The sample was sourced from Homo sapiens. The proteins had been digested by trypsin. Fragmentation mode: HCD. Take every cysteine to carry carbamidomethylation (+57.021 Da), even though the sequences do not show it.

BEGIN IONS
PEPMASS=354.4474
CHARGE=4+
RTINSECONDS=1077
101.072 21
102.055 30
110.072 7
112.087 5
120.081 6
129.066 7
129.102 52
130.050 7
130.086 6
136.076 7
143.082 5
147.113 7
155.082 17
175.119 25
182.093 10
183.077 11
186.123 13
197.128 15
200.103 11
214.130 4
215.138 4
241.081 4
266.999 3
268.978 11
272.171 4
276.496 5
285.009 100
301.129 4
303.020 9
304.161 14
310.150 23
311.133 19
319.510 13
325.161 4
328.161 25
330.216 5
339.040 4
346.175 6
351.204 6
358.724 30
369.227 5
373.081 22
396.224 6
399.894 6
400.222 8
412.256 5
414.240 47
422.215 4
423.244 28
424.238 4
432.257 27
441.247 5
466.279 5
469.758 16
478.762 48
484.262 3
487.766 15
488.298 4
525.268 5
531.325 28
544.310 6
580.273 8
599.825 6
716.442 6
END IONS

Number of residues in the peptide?
12 amino acid residues.

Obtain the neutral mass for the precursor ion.
With 1.00728 as the proton mass, (m/z − 1.00728) × 4 = 1413.760 Da.

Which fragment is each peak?
175.119 [y1], 304.161 [y2], 432.257 [y3], 531.325 [y4], 330.216 [y5^2], 716.442 [y6], 358.724 [y6^2], 423.244 [y7^2], 487.766 [y8^2], 544.310 [y9^2], 200.103 [b2], 328.161 [b3], 441.247 [b4], 478.762 [y8-18^2], 599.825 [y10-17^2], 182.093 [b2-18], 183.077 [b2-17], 310.150 [b3-18], 311.133 [b3-17], 101.072 [a1], 186.123 [int. GK], 102.055 [Imm-E], 112.087 [Imm-R-17]

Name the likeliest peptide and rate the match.
QAQLEEGKVKER (very strong)

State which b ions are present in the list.
b2, b3 and b4.